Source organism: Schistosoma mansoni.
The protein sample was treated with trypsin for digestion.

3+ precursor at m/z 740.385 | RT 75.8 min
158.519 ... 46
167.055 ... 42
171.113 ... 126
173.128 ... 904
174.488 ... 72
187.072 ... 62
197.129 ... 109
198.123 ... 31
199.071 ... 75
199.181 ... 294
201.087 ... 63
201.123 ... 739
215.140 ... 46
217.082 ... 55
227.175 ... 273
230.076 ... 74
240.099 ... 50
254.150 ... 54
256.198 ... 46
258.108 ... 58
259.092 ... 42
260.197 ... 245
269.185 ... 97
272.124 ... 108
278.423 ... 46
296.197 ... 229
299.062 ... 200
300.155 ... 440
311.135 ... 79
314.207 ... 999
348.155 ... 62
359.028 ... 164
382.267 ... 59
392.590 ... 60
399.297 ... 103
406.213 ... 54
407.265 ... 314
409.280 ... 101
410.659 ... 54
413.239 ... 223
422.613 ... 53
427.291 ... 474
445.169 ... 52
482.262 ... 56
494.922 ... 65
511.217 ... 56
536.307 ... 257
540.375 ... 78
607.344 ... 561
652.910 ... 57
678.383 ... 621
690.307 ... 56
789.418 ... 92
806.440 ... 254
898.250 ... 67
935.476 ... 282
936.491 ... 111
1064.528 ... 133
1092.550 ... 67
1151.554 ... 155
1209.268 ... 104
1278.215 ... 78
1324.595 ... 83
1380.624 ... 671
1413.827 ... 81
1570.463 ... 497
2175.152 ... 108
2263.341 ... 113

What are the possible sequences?
* SIILLGEIGGDSEEQAAEFLK, probability 99%

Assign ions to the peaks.
int LG at 171.113, a2 at 173.128, int GE at 187.072, int SE-H2O at 199.071, int II-CO at 199.181, int AE at 201.087, b2 at 201.123, int SE at 217.082, int II at 227.175, int GGD at 230.076, int EQ-H2O at 240.099, int EQ at 258.108, int EE at 259.092, y2 at 260.197, int AAE at 272.124, b3-H2O at 296.197, int LGE at 300.155, b3 at 314.207, int AEF at 348.155, a4 at 399.297, y3 at 407.265, b4-H2O at 409.280, int LLGE at 413.239, b4 at 427.291, y4 at 536.307, b5 at 540.375, y5 at 607.344, y6 at 678.383, y7-NH3 at 789.418, y7 at 806.440, y8 at 935.476, y9 at 1064.528, y10 at 1151.554, y13 at 1380.624